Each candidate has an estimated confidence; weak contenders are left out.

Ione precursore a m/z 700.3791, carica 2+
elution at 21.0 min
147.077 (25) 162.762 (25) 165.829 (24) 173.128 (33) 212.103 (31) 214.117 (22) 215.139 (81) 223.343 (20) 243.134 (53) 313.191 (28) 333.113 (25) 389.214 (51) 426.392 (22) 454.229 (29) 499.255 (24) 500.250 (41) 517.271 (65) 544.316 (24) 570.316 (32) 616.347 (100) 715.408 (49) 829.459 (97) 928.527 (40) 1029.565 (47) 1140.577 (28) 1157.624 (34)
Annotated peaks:
ion	m/z
int(VN)	214.117
a2	215.139
b2	243.134
y3	389.214
b4-H2O	454.229
y4-NH3	500.250
y4	517.271
y10-H2O++	570.316
y5	616.347
y6	715.408
y7	829.459
y8	928.527
y9	1029.565
y10	1157.624
Putative peptide: LEQTVNVVQNQK
Match confidence: almost certain
Modified residues: none
Calculated mass: 1398.7467 Da
Order not shown by the fragments: L1-E2, N10-K12

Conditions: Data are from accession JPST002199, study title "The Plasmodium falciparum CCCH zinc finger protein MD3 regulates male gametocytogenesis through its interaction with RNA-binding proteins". Conditions of this sample: organism: Plasmodium falciparum. Digestion of the proteins employed trypsin. Which fragmentation method? HCD.